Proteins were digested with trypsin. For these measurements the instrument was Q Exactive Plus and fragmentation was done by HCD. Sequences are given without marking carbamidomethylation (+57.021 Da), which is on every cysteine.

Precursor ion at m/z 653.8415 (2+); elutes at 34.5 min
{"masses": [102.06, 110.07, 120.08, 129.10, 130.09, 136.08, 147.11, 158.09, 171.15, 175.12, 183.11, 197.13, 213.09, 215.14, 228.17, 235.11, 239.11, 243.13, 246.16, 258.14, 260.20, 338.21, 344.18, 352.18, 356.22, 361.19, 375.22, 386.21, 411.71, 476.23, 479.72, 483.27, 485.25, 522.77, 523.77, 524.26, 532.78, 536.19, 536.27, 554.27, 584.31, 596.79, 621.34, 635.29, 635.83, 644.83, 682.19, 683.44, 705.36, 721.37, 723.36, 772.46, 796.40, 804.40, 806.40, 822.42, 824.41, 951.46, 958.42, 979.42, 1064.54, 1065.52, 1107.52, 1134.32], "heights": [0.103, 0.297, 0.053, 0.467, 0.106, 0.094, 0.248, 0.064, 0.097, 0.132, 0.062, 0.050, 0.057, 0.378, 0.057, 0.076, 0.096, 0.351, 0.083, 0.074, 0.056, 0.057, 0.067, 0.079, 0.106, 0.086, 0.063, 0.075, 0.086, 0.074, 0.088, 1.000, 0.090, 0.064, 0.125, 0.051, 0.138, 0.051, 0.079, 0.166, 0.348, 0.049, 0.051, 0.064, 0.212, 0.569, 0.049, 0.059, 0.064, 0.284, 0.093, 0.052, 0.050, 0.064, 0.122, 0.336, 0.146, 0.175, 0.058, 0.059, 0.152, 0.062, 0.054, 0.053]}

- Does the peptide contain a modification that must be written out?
  Nope.

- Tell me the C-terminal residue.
  R = arginine.

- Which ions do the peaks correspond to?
    175.12 y1 +R
  386.21 y4 +PGG
  483.27 y5 +P
  584.31 y6 +T
  721.37 y7 +H
  361.19 y7++
  822.42 y8 +T
  411.71 y8++
  951.46 y9 +E
  476.23 y9++
  1064.54 y10 +L
  532.78 y10++
  243.13 b2 +EI
  356.22 b3 +L
  485.25 b4 +E
  723.36 b6 +TH
  824.41 b7 +T
  158.09 y1-NH3
  352.18 y7-H2O++
  804.40 y8-H2O
  523.77 y10-H2O++
  524.26 y10-NH3++
  338.21 b3-H2O
  705.36 b6-H2O
  806.40 b7-H2O
  102.06 a1
  215.14 a2
  644.83 precursor-H2O++
  239.11 int(TH)
  344.18 int(LET)
  110.07 immonium H

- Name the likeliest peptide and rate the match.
  1. EILETHTPPGGR (confidence 0.99)

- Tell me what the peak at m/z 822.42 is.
  The ion observed at m/z 822.42 is y8. It represents the last 8 residues (THTPPGGR), charge 1+.

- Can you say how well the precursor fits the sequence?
  By calculation the m/z is 653.8411, which means an error of +0.6 ppm.